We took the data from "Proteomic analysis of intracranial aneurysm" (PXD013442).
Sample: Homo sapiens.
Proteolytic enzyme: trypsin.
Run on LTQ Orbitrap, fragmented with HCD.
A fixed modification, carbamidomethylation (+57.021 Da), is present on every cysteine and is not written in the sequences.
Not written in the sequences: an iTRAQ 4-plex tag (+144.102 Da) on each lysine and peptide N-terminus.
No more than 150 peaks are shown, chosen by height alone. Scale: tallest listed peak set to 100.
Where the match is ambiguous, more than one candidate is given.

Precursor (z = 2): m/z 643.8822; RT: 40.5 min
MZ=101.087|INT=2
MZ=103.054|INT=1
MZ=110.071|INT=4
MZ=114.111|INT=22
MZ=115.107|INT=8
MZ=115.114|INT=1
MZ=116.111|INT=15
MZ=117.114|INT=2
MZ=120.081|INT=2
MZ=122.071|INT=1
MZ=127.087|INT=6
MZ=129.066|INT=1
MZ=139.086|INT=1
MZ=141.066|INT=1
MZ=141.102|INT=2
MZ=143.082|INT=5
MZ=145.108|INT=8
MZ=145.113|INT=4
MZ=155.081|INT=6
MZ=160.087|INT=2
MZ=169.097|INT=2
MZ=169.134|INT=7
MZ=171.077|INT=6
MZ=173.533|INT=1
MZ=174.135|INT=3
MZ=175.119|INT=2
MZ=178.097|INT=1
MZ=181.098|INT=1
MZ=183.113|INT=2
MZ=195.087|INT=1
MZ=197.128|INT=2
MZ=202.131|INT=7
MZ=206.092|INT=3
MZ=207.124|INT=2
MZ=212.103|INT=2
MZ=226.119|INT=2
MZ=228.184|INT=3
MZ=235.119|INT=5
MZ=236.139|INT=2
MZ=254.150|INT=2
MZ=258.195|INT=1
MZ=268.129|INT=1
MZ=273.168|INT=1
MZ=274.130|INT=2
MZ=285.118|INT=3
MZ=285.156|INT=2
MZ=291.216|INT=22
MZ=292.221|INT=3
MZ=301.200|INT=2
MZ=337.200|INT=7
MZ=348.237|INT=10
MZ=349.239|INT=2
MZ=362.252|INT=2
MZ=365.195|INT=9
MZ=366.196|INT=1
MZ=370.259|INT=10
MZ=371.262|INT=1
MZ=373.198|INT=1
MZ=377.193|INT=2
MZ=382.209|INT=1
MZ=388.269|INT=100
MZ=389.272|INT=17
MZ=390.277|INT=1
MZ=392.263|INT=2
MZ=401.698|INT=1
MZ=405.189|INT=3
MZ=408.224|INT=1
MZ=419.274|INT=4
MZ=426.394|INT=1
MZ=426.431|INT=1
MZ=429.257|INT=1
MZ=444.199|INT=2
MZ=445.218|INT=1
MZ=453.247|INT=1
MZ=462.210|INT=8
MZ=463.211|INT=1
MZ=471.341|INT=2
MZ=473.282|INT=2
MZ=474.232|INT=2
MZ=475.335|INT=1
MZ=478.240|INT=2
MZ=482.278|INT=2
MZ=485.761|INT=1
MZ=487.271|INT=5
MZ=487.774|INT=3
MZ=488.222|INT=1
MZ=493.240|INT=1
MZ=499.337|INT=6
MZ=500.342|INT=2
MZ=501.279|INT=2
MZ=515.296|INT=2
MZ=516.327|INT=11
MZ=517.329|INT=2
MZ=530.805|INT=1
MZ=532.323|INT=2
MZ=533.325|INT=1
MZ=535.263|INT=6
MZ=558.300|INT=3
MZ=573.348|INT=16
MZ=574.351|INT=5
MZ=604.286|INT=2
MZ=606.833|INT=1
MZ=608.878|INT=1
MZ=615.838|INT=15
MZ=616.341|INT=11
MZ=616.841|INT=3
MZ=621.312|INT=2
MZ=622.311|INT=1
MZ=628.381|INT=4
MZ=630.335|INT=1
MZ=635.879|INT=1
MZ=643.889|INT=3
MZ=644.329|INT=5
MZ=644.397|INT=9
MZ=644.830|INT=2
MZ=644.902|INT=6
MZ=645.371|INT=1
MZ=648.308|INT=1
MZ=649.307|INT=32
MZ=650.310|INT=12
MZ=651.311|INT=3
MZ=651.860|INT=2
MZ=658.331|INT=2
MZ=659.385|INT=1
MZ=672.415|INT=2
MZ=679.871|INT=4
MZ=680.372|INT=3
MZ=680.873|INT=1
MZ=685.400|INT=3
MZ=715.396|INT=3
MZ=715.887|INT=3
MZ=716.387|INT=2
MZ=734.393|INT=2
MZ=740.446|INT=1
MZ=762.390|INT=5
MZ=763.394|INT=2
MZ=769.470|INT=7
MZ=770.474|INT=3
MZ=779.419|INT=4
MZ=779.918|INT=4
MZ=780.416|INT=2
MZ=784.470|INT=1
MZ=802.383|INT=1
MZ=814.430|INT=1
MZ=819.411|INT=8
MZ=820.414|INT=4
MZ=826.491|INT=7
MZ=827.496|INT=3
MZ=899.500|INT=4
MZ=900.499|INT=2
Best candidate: ILQEGVDPK
Estimated confidence: 99%
Runners-up: -
Modified residues: only the fixed ones
Calculated monoisotopic mass: 1285.7485 Da
Error: +1.0 ppm
Intensity explained: 36%
Backbone bonds with an ion: 7 of 8
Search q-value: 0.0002
Protein: Trifunctional enzyme subunit alpha, mitochondrial (HADHA, P40939)
Location: 561-569
Neutral mass: 1285.750 Da
Residues whose order the peaks leave open: L2-Q3
Peak identities:
y2: 388.269
y1: 291.216
reporter ion: 114.111
y2 isotope: 389.272
reporter ion: 116.111
y2-H2O: 370.259
tag ion: 145.108
reporter ion: 115.107
b3: 499.337
b7: 899.500
b4: 628.381
b5: 685.400
y1 isotope: 292.221
y8²⁺: 515.296
a3: 471.341
reporter ion: 117.114
b7 isotope: 900.499
b3 isotope: 500.342
b6: 784.470
b1: 258.195
y2-H2O isotope: 371.262
reporter ion: 115.114
y2 2nd isotope: 390.277
y5: 659.385